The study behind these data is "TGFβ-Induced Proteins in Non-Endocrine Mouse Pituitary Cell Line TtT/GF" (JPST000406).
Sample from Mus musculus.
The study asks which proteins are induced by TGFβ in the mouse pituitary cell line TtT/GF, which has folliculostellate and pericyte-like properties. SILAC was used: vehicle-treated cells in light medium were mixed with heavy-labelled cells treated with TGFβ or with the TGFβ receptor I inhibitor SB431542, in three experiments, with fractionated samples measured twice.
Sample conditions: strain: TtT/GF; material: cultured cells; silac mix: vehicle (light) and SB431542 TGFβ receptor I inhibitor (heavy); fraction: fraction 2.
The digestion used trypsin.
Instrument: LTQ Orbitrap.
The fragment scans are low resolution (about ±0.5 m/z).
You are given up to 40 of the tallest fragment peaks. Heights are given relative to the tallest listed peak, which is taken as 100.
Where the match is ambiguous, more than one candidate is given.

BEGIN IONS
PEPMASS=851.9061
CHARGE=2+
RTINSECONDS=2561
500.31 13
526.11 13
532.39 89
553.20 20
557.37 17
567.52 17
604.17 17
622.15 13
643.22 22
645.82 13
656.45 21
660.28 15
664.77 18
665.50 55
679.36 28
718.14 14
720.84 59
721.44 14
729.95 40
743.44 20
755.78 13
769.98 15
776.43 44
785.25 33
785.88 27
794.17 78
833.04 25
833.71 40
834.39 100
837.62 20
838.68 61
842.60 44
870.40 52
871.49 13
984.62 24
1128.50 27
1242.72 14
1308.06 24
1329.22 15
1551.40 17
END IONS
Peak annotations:
ion	m/z
y4	532.39
a7	604.17
y12++	622.15
y5-NH3	643.22
y13-H2O++	656.45
y5	660.28
y13++	665.50
y14++	729.95
y15++	794.17
b9	833.04
p-H2O++	842.60
y7	870.40
y7 M+1	871.49
y8	984.62
y10	1128.50
y12	1242.72
Match: DEESGGGSNPLQHLEK(+6)
Confidence: 0.99
Molecular formula: C63[13C]6H109N21O29
Calculated mass: 1701.7901 Da
Explained intensity: 46%
Backbone bonds with an ion: 9 of 15
Organism: Mus musculus
Precursor neutral mass: 1701.798 Da
Order taken from the database: G7-S8, P10-L11, H13-K16